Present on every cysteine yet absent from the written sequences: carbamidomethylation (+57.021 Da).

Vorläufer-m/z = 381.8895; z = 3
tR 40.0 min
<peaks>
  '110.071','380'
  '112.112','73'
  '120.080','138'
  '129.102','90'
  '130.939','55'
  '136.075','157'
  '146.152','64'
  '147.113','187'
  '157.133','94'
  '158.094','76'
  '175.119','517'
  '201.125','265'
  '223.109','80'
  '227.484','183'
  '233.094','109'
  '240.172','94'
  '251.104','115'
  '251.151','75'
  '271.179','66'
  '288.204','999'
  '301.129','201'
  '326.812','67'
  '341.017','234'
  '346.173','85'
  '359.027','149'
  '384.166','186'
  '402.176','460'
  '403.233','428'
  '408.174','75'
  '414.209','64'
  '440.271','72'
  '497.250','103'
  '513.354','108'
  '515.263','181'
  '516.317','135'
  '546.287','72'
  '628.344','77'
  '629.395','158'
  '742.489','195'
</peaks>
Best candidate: TYHILIDLR
Match confidence: confident, 99%
Explained intensity: 65%
Bond coverage: 7 of 8
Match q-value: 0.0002
Protein: Tumor-associated calcium signal transducer 2 (TACSTD2, F1MSN2)
Taxon: Bos taurus
Precursor neutral mass: 1142.647 Da
Peak labels: Imm-H (110.071); Imm-Y (136.075); y1-NH3+ (158.094); y1+ (175.119); internal-HI (251.151); y2-NH3+ (271.179); y2+ (288.204); internal-YH (301.129); b3-H2O+ (384.166); b3+ (402.176); y3+ (403.233); y7++ (440.271); b4-H2O+ (497.250); b4+ (515.263); y4+ (516.317); b5+ (628.344); y5+ (629.395); y6+ (742.489)

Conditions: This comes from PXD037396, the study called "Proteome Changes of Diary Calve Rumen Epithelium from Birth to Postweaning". Species of origin: Bos taurus. Sample details: strain: Holstein; material: rumen epithelium. Protease for the digest: trypsin. Tandem mass spectra were obtained on Q Exactive HF by means of HCD fragmentation.